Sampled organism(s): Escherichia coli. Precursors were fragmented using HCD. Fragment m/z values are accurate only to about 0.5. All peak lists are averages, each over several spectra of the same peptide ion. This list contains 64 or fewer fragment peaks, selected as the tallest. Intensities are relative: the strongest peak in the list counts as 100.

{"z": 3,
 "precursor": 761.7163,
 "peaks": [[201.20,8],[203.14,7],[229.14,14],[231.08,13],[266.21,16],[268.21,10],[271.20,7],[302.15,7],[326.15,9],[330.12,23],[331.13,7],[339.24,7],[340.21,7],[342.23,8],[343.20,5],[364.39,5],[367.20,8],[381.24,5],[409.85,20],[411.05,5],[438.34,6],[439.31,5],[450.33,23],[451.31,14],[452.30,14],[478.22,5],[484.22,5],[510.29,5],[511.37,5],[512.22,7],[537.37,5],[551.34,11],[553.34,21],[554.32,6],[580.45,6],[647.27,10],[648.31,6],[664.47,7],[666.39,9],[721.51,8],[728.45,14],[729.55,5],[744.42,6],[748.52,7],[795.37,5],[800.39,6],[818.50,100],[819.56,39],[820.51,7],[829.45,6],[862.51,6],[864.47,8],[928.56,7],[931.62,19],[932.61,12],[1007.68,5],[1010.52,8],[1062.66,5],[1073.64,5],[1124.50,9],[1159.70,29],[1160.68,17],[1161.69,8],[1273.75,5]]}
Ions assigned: 266.21 -> y2 | 381.24 -> y3 | 452.30 -> y4 | 551.34 -> y5 | 664.47 -> y6 | 721.51 -> y7 | 818.50 -> y8 | 409.85 -> y8^2 | 931.62 -> y9 | 1062.66 -> y10 | 1159.70 -> y11 | 580.45 -> y11^2 | 1273.75 -> y12 | 231.08 -> b2 | 330.12 -> b3 | 647.27 -> b6 | 1010.52 -> b9 | 1124.50 -> b10 | 829.45 -> b8-H2O | 203.14 -> a2 | 302.15 -> a3 | 648.31 -> b6 13C | 819.56 -> y8 13C | 932.61 -> y9 13C | 1160.68 -> y11 13C
Peptide call: DDVMGESLYNPMLPGIVADL[Label:13C(6)]K, probability 99%
Cleavages seen: 14 of 20
From protein: Arginine--tRNA ligase (argS, P11875)
Residues: 253-273
Taxon: Escherichia coli